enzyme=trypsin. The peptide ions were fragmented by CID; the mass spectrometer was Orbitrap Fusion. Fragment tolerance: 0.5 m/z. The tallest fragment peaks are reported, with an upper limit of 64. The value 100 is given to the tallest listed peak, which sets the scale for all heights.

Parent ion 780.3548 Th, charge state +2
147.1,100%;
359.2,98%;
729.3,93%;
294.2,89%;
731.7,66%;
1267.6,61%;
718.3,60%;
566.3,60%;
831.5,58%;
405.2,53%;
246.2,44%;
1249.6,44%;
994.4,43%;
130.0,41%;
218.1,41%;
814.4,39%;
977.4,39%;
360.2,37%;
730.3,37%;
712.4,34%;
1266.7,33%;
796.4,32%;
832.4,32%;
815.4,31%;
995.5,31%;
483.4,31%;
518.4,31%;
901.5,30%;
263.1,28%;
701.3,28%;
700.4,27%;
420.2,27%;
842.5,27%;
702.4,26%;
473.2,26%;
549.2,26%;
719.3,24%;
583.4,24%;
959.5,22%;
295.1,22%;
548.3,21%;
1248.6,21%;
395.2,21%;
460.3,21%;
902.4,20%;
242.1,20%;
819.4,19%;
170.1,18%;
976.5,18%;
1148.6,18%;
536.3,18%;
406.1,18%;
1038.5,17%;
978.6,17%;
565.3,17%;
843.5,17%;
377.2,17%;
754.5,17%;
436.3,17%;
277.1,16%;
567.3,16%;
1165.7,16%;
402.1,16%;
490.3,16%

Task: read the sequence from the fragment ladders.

Given a precursor m/z of 780.3548 and a charge of 2+, the neutral mass equals 1558.695 Da.

From the C-terminus, the y series, with water plus one proton (19.018) as its origin:
y1 147.1: +128.1 = K/Q
y2 294.2: +147.1 = F
y3 395.2: +101.0 = T
y5 566.3: +171.1 = maybe G + N; order not shown
y6 729.3: +163.0 = Y
y7 842.5: +113.2 = L/I
From the final y ion to the full peptide (MH+): 717.2 = a gap of unknown composition

b series read N-terminus first; origin at a proton (1.007):
b2 246.2: +245.2 = maybe M + N; order not shown
b3 359.2: +113.0 = L/I
b4 460.3: +101.1 = T
b6 718.3: +258.0 = tentatively E + E
b7 831.5: +113.2 = L/I
b8 994.4: +162.9 = Y
b10 1165.7: +171.3 = maybe G + N; order not shown
b11 1266.7: +101.0 = T
Gap between the last b ion and the whole peptide (MH+, less water): 275.0 = maybe C(+57.02) + D, or F + K/Q, or K/Q + M(+15.99); order not shown

Together the steps give <gap 245.2>LT<gap 258.0>LY<gap 171.3>TF(K/Q), with each open stretch written as its mass. L stands for leucine or isoleucine, which have the same mass.

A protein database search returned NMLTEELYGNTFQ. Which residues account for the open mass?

Gap 245.2 -> NM (245.083)
Gap 258.0 -> EE (258.085)
Gap 171.3 -> GN (171.064)
Calculated mass 1558.697 Da; observed 1558.695 Da.

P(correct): 0.99
Fragment ions:
m/z 147.1: y1+
m/z 294.2: y2+
m/z 395.2: y3+
m/z 566.3: y5+
m/z 729.3: y6+
m/z 842.5: y7+
m/z 246.2: b2+
m/z 359.2: b3+
m/z 460.3: b4+
m/z 718.3: b6+
m/z 831.5: b7+
m/z 994.4: b8+
m/z 1165.7: b10+
m/z 1266.7: b11+
m/z 277.1: y2-NH3+
m/z 377.2: y3-H2O+
m/z 548.3: y5-H2O+
m/z 549.2: y5-NH3+
m/z 700.4: b6-H2O+
m/z 701.3: b6-NH3+
m/z 814.4: b7-NH3+
m/z 976.5: b8-H2O+
m/z 1148.6: b10-NH3+
m/z 1248.6: b11-H2O+
m/z 1249.6: b11-NH3+
m/z 218.1: a2+
m/z 567.3: y5+ iso1
m/z 719.3: b6+ iso1
m/z 730.3: y6+ iso1
m/z 832.4: b7+ iso1
m/z 843.5: y7+ iso1
m/z 995.5: b8+ iso1